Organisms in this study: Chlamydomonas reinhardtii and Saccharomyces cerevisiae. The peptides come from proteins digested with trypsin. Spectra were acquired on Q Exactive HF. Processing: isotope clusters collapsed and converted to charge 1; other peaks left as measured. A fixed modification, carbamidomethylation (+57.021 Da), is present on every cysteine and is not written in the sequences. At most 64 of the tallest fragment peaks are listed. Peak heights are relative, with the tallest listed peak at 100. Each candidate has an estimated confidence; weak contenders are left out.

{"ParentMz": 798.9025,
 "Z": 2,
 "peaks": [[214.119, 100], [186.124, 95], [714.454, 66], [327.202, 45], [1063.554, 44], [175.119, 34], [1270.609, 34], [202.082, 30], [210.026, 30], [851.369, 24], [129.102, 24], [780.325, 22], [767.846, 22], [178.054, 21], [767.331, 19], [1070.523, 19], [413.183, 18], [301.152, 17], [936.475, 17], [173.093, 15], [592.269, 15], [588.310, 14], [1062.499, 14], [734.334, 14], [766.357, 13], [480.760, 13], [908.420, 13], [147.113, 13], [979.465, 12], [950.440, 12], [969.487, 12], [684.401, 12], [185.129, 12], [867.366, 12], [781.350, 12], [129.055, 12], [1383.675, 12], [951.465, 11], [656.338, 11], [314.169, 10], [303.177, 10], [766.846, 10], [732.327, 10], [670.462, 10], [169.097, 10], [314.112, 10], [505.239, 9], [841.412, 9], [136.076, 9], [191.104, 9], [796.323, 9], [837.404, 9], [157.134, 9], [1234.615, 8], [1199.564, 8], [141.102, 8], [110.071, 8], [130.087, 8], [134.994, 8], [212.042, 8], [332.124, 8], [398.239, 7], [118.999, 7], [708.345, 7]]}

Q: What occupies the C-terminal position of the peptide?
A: Threonine, symbol T.

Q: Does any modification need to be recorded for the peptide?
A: Negative.

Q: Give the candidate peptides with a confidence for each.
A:
#1 NVIAETGAGQHGVATAT - almost certain, 99%

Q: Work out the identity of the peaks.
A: 191.104 -> y2, 656.338 -> y7, 841.412 -> y9, 969.487 -> y11, 1070.523 -> y12, 1199.564 -> y13, 1270.609 -> y14, 1383.675 -> y15, 214.119 -> b2, 327.202 -> b3, 398.239 -> b4, 1234.615 -> b13, 173.093 -> y2-H2O, 951.465 -> y11-H2O, 186.124 -> a2, 314.169 -> int. IAE, 110.071 -> immonium H

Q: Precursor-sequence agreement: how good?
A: Computed m/z 798.9025, giving +0.1 ppm error.

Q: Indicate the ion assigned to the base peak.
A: The signal at m/z 214.119 corresponds to b2, namely the first 2 residues (NV), charge 1+.

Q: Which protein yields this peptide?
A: Tryptophan synthase (TRP5, P00931, Saccharomyces cerevisiae), residues 402 to 418.

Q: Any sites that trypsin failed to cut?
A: No missed cleavages.